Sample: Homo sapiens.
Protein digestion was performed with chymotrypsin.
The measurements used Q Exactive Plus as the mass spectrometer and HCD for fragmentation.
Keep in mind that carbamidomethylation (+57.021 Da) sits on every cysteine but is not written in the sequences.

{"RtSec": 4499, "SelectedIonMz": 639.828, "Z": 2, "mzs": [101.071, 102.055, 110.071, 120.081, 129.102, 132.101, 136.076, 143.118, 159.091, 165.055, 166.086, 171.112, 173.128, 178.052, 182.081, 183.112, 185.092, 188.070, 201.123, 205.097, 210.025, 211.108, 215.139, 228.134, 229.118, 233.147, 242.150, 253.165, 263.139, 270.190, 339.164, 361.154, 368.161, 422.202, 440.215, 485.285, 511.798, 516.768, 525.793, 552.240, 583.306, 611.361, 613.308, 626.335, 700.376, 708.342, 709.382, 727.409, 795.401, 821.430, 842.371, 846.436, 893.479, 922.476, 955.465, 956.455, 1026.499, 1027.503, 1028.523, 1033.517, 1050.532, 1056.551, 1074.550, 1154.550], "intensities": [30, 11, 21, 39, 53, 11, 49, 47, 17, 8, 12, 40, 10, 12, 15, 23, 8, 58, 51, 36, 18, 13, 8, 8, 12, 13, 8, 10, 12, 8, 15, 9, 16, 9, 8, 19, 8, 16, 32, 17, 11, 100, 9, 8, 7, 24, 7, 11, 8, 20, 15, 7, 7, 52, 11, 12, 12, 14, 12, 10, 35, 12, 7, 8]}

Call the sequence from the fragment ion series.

Converting the precursor at m/z 639.828 (2+) to neutral mass gives 1277.641 Da.

The y ions, taken from the C-terminus, build up from water plus a proton (19.018):
y1 205.097: +186.079 = W
y2 368.161: +163.064 = Y
y4 552.240: +184.079 = possibly P + S
y5 708.342: +156.102 = R
y6 821.430: +113.088 = L/I
y7 922.476: +101.046 = T
y8 1050.532: +128.056 = Q
Step from the final y ion to the whole peptide (MH+): 228.12 = possibly D + L/I, or E + V

Take a proton (1.007) as the start and read the b series from the N-terminus:
b2 229.118: +228.111 = possibly D + L/I, or E + V, or M + P
b ion 727.409: +498.291 = a stretch that the mass alone does not identify
b ion 1074.550: +347.141 = a stretch that the mass alone does not identify
From the last b ion to the whole peptide (MH+, less water): 186.09 = W

These singly charged ions give only part of the sequence: <228.111>QTLR<184.079>YW. L = Leu or Ile.

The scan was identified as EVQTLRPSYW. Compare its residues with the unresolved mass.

The gap of 228.111 is EV, calculated 228.111.
The gap of 184.079 is PS, calculated 184.085.
Peptide mass: 1277.640 Da (calculated).

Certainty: very high, 99%
Peaks accounted for: 101.071 is imm(Q), 102.055 is a1, 136.076 is imm(Y), 159.091 is imm(W), 201.123 is a2, 205.097 is y1, 211.108 is b2-H2O, 229.118 is b2, 339.164 is b3-H2O, 368.161 is y2, 440.215 is b4-H2O, 516.768 is y8-H2O^2, 552.240 is y4, 708.342 is y5, 727.409 is b6, 821.430 is y6, 893.479 is b8-H2O, 922.476 is y7, 1033.517 is y8-NH3, 1050.532 is y8, 1056.551 is b9-H2O, 1074.550 is b9